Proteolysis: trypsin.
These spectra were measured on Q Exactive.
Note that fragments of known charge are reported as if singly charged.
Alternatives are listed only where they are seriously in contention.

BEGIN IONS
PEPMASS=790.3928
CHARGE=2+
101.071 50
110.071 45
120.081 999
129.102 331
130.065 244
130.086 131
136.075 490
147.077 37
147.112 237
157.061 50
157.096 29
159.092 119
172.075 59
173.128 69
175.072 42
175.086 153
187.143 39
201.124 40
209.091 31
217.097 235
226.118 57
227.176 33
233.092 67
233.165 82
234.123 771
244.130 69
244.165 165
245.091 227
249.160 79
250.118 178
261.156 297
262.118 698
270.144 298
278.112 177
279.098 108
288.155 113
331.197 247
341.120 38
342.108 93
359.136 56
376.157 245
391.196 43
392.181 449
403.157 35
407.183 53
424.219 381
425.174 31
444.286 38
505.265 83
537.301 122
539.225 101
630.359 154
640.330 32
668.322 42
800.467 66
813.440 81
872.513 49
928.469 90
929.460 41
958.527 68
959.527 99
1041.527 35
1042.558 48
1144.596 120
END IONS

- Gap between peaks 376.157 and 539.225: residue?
  Measured gap 163.068 versus residue mass 163.063: a match to tyrosine (Y).

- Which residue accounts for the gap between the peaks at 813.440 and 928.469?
  The gap comes to 115.029. The residue that fits is aspartate (D), residue mass 115.027.

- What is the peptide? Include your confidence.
  NFNYIDYLIYNK, 99%

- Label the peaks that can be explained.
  [(120.081, "Imm-F"), (129.102, "y1-H2O"), (130.086, "y1-NH3"), (136.075, "Imm-Y"), (147.112, "y1"), (227.176, "int(LI)"), (234.123, "a2"), (244.130, "y2-NH3"), (245.091, "b2-NH3"), (250.118, "int(NY-CO)"), (261.156, "y2"), (262.118, "b2"), (278.112, "int(NY)"), (279.098, "int(DY)"), (359.136, "b3-NH3"), (376.157, "b3"), (391.196, "int(NYI)"), (392.181, "int(YID)"), (424.219, "y3"), (505.265, "int(IDYL)"), (537.301, "y4"), (539.225, "b4"), (813.440, "y6"), (928.469, "y7")]

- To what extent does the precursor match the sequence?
  That is an error of -0.5 ppm, since the calculated m/z is 790.3932.

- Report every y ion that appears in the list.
  y1, y2, y3, y4, y6 and y7.

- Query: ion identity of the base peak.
  The identity of the m/z 120.081 peak is Imm-F: the immonium ion of phenylalanine.

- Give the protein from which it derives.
  Mtc1 protein (DASC09_030060, A0AAV5QLV5, Saccharomycopsis crataegensis), residues 234 to 245.